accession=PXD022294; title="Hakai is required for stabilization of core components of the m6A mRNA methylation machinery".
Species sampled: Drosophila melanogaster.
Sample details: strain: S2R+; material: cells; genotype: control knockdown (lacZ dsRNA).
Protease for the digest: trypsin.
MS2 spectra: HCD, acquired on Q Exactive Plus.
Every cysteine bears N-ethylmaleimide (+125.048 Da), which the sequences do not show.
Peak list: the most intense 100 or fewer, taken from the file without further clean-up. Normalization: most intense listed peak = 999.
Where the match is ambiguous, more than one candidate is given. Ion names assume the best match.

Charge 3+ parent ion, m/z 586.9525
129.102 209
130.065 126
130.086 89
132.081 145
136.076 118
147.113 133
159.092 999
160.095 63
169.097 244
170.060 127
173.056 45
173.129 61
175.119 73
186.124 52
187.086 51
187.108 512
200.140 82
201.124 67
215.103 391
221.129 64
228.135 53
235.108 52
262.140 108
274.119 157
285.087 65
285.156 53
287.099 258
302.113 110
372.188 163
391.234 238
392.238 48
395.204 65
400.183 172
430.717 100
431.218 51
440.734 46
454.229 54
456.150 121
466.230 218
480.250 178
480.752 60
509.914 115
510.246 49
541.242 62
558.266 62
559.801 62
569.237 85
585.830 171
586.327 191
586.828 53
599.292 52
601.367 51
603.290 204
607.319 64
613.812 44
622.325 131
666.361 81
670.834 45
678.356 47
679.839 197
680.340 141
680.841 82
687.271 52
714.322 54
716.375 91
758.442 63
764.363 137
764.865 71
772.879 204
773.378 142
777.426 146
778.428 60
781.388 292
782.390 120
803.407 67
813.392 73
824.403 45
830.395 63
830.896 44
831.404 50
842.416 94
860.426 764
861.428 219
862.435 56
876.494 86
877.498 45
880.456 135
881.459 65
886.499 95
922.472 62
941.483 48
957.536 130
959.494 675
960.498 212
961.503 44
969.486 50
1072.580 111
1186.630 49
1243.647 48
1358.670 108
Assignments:
m/z 129.102: y1-H2O
m/z 130.086: y1-NH3
m/z 147.113: y1
m/z 159.092: imm(W)
m/z 160.095: imm(W) 13C
m/z 173.056: internal N(+0.98)G
m/z 173.129: internal SL-CO
m/z 187.108: a2
m/z 200.140: internal NI-CO
m/z 201.124: internal SL
m/z 215.103: b2
m/z 228.135: internal NI
m/z 262.140: y2
m/z 274.119: internal DW-CO
m/z 285.156: internal GNI
m/z 287.099: internal N(+0.98)GN
m/z 302.113: internal DW
m/z 395.204: internal GSLH
m/z 400.183: internal N(+0.98)GNI
m/z 430.717: y8++
m/z 431.218: y8++ 13C
m/z 466.230: y4
m/z 480.250: y9++
m/z 480.752: y9++ 13C
m/z 603.290: y5
m/z 613.812: y12-NH3++
m/z 622.325: y12++
m/z 670.834: y13-H2O++
m/z 679.839: y13++
m/z 680.340: y13++ 13C
m/z 680.841: y13++ 13C2
m/z 687.271: b6
m/z 716.375: y6
m/z 764.363: y14-NH3++
m/z 764.865: y14-NH3++ 13C
m/z 772.879: y14++
m/z 773.378: y14++ 13C
m/z 803.407: y7
m/z 830.395: y15++
m/z 830.896: y15++ 13C
m/z 831.404: y15++ 13C2
m/z 842.416: y8-H2O
m/z 860.426: y8
m/z 861.428: y8 13C
m/z 862.435: y8 13C2
m/z 941.483: y9-H2O
m/z 959.494: y9
m/z 960.498: y9 13C
m/z 961.503: y9 13C2
m/z 1072.580: y10
m/z 1186.630: y11
m/z 1243.647: y12
m/z 1358.670: y13
Sequences that fit:
1. VDWN(+0.98)GNIVGSLHGFDK (firm, 99%)
PTMs: deamidation on N4; Chemical formula: C79H115N21O25; Mass error: -0.9 ppm; Precursor neutral mass: 1757.836 Da; Order not shown by the fragments: G13-F14